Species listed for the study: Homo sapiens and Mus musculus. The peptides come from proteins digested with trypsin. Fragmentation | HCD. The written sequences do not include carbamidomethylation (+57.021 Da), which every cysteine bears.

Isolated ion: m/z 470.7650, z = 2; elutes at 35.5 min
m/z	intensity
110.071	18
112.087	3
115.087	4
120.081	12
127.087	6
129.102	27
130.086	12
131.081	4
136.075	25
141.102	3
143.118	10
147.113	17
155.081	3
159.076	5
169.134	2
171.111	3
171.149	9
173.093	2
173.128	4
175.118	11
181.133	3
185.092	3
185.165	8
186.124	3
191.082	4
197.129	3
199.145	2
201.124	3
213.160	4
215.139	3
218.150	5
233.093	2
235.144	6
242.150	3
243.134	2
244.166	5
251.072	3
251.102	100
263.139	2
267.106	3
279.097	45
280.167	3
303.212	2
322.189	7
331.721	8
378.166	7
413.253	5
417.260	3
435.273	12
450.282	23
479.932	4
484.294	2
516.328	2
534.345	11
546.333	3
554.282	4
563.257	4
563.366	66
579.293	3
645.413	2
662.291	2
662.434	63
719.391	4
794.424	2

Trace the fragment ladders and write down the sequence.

The precursor, m/z 470.7650 with charge state 2+, has neutral mass 939.515 Da.

y series read C-terminus first; origin at water plus a proton (19.018):
y1 147.113: +128.095 = K
y2 303.212: +156.099 = R
y3 450.282: +147.070 = F
y4 563.366: +113.084 = L/I
y5 662.434: +99.068 = V
MH+ - last y ion: 278.09 = a gap, perhaps D + Y, or M + M(+15.99)

b series, reading in from the N-terminus, initial value a proton (1.007):
b2 279.097: +278.090 = a gap, perhaps D + Y, or F + M, or M + M(+15.99)
b3 378.166: +99.069 = V
b 794.424: +416.258 = a gap (residues unknown)
Subtracting water and the last b ion from MH+: 128.09 = K

Together the steps give (278.090 Da)VLFRK, with each open stretch written as its mass. I and L are not distinguished.

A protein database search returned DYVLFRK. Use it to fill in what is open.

278.090 Da is DY, whose residues add up to 278.090.
Calculated mass 939.518 Da; observed 939.515 Da.

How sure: very high
Ions assigned: immonium R-NH3 = 112.09, immonium F = 120.08, y1-H2O = 129.10, y1-NH3 = 130.09, immonium Y = 136.08, y1 = 147.11, int(VL-CO) = 185.17, int(VL) = 213.16, int(YV-CO) = 235.14, a2 = 251.10, int(YV) = 263.14, b2 = 279.10, y2 = 303.21, y5++ = 331.72, b3 = 378.17, y6++ = 413.25, int(LFR) = 417.26, y3 = 450.28, int(VLFR) = 516.33, y4 = 563.37, y5-NH3 = 645.41, y5 = 662.43, b6 = 794.42